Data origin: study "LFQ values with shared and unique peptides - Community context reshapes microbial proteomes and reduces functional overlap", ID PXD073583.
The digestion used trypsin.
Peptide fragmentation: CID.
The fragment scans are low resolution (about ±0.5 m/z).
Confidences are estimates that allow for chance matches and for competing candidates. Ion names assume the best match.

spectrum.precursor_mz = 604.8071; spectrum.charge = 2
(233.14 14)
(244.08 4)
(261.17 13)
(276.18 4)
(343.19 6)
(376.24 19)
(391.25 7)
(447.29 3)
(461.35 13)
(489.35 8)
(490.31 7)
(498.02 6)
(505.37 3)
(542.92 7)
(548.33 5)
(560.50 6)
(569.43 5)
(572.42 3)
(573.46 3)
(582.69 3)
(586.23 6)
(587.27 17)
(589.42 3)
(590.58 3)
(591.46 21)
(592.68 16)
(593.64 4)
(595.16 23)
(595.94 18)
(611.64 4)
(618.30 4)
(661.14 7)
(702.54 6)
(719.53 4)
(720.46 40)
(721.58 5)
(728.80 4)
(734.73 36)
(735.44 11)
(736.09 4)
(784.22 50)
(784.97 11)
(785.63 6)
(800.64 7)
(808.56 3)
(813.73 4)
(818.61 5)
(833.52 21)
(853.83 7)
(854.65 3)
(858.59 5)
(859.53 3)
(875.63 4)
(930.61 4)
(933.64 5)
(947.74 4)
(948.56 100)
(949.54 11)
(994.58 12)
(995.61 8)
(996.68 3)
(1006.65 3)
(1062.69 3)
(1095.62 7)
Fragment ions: 276.18 [y2+ +EK], 391.25 [y3+ +D], 490.31 [y4+ +V], 591.46 [y5+ +T], 720.46 [y6+ +E], 833.52 [y7+ +I], 948.56 [y8+ +D], 1095.62 [y9+ +F], 548.33 [y9++], 261.17 [b2+ +LF], 376.24 [b3+ +D], 489.35 [b4+ +I], 719.53 [b6+ +ET], 818.61 [b7+ +V], 933.64 [b8+ +D], 1062.69 [b9+ +E], 573.46 [y5-H2O+], 930.61 [y8-H2O+], 233.14 [a2+], 461.35 [a4+], 721.58 [y6+ iso1], 949.54 [y8+ iso1]
Proposed peptide: LFDIETVDEK [very high]
Theoretical neutral mass: 1207.5972 Da
Precursor mass error: +2.0 ppm
Share of listed intensity explained: 48%
Cleavages seen: 9 of 9
Residues the ladder does not order: none